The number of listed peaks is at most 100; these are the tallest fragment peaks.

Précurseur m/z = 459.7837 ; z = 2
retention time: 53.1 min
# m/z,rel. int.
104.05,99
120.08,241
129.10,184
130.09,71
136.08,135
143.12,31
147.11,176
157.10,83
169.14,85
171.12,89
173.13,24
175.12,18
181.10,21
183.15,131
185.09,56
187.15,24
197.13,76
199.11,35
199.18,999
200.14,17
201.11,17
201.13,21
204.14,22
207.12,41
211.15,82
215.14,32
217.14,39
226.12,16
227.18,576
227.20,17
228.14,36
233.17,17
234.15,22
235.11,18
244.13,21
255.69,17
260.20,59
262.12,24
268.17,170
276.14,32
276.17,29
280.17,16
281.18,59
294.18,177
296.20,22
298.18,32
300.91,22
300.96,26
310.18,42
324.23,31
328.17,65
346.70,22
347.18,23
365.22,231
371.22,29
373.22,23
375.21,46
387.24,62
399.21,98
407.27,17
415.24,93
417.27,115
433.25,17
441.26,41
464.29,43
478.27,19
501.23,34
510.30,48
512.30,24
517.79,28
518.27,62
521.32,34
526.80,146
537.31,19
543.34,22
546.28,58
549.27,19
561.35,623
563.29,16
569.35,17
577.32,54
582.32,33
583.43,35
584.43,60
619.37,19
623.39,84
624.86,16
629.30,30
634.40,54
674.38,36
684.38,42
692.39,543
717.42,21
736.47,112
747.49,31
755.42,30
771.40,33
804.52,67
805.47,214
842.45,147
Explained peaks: y_1 +K (147.11), y_2 +F (294.18), y_3 +A (365.22), y_4 +V (464.29), y_5 +P (561.35), y_5^2 (281.18), y_6 +M (692.39), y_6^2 (346.70), y_7 +L (805.47), b_2 +IL (227.18), y_1-H2O (129.10), y_1-NH3 (130.09), y_2-H2O (276.17), a_2 (199.18), int. VA-CO (143.12), int. PV-CO (169.14), int. VA (171.12), int. PV (197.13), int. PVA (268.17), int. MPV (328.17), int. MPVA (399.21), int. PVAF (415.24), int. LMPV (441.26), immonium M (104.05), immonium F (120.08)
Best match: ILMPVAFK
Confidence: 99%
Close rivals: nothing close
PTMs: none | Intensity explained: 62%
Looks chimeric with: ILTPLSADKFFK (3+, m/z 460.61): y_4 (569.35), y_5 (684.38), y_6 (755.42), y_7 (842.45)

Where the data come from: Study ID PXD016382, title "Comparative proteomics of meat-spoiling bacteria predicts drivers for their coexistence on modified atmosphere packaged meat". The enzyme used for digestion was trypsin. MS instrument: Q Exactive HF-X | fragmentation: HCD.